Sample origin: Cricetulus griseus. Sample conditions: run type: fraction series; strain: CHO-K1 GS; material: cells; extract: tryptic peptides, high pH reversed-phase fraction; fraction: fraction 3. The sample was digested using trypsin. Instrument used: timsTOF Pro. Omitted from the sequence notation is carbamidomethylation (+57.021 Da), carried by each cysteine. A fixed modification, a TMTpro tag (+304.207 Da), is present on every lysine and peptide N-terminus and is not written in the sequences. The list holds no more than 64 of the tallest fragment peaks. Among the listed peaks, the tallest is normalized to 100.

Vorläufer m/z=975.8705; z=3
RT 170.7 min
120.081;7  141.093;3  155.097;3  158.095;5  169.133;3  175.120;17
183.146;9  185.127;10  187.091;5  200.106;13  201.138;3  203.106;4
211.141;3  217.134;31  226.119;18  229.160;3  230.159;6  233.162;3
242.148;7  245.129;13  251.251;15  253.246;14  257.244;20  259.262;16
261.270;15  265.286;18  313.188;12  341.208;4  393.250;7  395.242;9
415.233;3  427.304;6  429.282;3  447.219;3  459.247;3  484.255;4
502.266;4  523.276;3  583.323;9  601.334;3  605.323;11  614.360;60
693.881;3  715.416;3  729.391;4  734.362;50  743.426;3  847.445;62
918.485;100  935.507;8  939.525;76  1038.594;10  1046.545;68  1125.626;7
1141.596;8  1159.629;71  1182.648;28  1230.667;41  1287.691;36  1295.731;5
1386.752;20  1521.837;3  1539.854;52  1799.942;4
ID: GGGEELAQLAGVPFLGSVPLDPQLTR
Confidence: 99%
Chemical formula: C125[13C]7H214N32[15N]2O40
Theoretical neutral mass: 2924.5932 Da
Error: -1.2 ppm
Matched intensity: 78%
Bonds covered: 17 of 25
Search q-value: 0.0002
Measured neutral mass: 2924.590 Da
Residues the ladder does not order: G1-E4, P13-F14, P19-L20, P22-T25
Interpreted peaks:
120.08  Imm-F
158.10  y1-NH3
175.12  y1
185.13  internal LA
217.13  internal PF-CO
226.12  internal PQ
242.15  internal QL
245.13  internal PF
313.19  internal LAQ
415.23  internal PFLG
502.27  internal PFLGS
601.33  internal PFLGSV
605.32  b4
614.36  y5
729.39  y6
734.36  b5
847.45  b6
918.49  b7
939.53  y8
1038.59  y9
1046.55  b8
1125.63  y10
1159.63  b9
1182.65  y11
1230.67  b10
1287.69  b11
1295.73  y12
1386.75  b12
1521.84  y14-H2O
1539.85  y14